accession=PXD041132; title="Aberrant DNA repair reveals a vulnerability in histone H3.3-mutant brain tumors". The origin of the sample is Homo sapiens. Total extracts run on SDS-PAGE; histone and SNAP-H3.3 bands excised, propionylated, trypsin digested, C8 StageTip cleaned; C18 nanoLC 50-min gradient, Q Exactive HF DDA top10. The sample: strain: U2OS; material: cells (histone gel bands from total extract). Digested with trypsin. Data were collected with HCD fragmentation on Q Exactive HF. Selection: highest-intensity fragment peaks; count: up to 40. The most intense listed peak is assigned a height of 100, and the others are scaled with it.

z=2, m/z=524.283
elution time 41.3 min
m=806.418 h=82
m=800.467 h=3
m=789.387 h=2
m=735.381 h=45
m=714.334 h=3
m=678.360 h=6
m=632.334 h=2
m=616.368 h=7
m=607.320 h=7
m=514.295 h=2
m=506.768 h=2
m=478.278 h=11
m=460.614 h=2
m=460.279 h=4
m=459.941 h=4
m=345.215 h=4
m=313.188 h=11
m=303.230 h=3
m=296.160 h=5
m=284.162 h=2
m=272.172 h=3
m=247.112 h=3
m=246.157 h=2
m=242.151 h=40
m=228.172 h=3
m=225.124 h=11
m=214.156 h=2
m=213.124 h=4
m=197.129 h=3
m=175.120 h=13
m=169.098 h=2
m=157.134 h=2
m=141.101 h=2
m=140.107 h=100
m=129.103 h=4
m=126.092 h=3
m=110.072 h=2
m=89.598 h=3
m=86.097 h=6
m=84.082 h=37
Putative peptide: GK(+56.03)AGAEGFVR
Estimated confidence: 85%
Alternative assignments: none found
Modifications: propionylation on K2 | Molecular formula: C46H74N14O14 | Matched intensity: 52% | Precursor neutral mass: 1046.551 Da
Annotated peaks:
m=806.418 h=82 "y8"
m=800.467 h=3 "n/a"
m=789.387 h=2 "y8-NH3"
m=735.381 h=45 "y7"
m=714.334 h=3 "n/a"
m=678.360 h=6 "y6"
m=632.334 h=2 "n/a"
m=616.368 h=7 "n/a"
m=607.320 h=7 "y5"
m=514.295 h=2 "n/a"
m=506.768 h=2 "n/a"
m=478.278 h=11 "y4"
m=460.614 h=2 "n/a"
m=460.279 h=4 "n/a"
m=459.941 h=4 "n/a"
m=345.215 h=4 "n/a"
m=313.188 h=11 "b3"
m=303.230 h=3 "n/a"
m=296.160 h=5 "b3-NH3"
m=284.162 h=2 "n/a"
m=272.172 h=3 "n/a"
m=247.112 h=3 "n/a"
m=246.157 h=2 "n/a"
m=242.151 h=40 "b2"
m=228.172 h=3 "n/a"
m=225.124 h=11 "b2-NH3"
m=214.156 h=2 "a2"
m=213.124 h=4 "n/a"
m=197.129 h=3 "n/a"
m=175.120 h=13 "y1"
m=169.098 h=2 "n/a"
m=157.134 h=2 "n/a"
m=141.101 h=2 "n/a"
m=140.107 h=100 "n/a"
m=129.103 h=4 "n/a"
m=126.092 h=3 "n/a"
m=110.072 h=2 "n/a"
m=89.598 h=3 "n/a"
m=86.097 h=6 "n/a"
m=84.082 h=37 "n/a"